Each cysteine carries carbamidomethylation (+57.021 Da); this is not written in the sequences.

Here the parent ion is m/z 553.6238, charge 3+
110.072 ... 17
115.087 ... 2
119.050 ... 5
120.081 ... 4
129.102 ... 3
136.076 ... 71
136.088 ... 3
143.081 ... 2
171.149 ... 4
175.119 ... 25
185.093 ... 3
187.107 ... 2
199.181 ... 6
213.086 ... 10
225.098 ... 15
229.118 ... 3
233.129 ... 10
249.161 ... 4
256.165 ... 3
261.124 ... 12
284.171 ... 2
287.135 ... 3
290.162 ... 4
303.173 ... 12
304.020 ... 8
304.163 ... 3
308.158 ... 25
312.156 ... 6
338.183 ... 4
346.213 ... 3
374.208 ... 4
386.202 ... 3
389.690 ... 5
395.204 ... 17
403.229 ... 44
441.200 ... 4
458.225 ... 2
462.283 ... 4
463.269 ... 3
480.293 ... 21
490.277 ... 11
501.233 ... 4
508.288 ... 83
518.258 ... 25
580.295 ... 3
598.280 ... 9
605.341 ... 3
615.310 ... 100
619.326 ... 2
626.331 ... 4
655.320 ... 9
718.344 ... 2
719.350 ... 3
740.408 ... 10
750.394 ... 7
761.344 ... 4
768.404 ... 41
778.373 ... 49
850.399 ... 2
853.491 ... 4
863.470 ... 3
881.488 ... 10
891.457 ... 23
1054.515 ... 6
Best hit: HSLGIPYIYPDVER [very high]
Mods: none
Elemental formula: C77H115N19O22
Precursor error: +1.9 ppm
Matched intensity: 89%
Cleavages seen: 12 of 13
Explained peaks:
mz,ion
110.072,imm. H
136.076,imm. Y
175.119,y1
185.093,int(PD-CO)
213.086,int(PD)
225.098,b2
229.118,int(VE)
233.129,int(PY-CO)
261.124,int(PY)
287.135,y2-NH3
303.173,b6++
304.163,y2
308.158,y5++
312.156,int(PDV)
338.183,b3
374.208,int(IPY)
386.202,y3-NH3
389.690,y6++
395.204,b4
403.229,y3
441.200,int(PDVE)
480.293,a5
490.277,b5-H2O
501.233,y4-NH3
508.288,b5
518.258,y4
598.280,y5-NH3
605.341,b6
615.310,y5
740.408,a7
750.394,b7-H2O
761.344,y6-NH3
768.404,b7
778.373,y6
853.491,a8
863.470,b8-H2O
881.488,b8
891.457,y7
1054.515,y8

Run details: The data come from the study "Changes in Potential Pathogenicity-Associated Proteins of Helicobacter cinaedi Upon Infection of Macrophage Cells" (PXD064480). Material from Helicobacter cinaedi CCUG 18818 = ATCC BAA-847 was analysed. Digestion of the proteins employed trypsin. Instrument | Q Exactive HF.